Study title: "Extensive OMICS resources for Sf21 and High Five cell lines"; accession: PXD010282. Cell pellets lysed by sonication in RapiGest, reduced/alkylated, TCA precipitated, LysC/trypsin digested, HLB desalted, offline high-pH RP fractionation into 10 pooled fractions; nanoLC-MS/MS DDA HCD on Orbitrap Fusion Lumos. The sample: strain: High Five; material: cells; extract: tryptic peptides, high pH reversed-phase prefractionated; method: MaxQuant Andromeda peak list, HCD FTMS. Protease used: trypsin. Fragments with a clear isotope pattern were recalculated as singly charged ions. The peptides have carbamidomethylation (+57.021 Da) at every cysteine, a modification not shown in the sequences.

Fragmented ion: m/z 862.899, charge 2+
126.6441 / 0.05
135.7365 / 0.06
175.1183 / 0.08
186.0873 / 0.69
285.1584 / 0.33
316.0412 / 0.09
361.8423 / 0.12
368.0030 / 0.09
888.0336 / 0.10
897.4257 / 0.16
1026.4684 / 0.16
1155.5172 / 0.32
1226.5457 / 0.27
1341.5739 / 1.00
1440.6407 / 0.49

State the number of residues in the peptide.
15 residues in total.

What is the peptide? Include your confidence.
- GQVVDAEECYNTALR 99%

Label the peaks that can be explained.
1341.5739 is y11+, 186.0873 is b2+, 1440.6407 is y12+, 285.1584 is b3+, 1155.5172 is y9+, 1226.5457 is y10+, 897.4257 is y7+, 1026.4684 is y8+, 175.1183 is y1+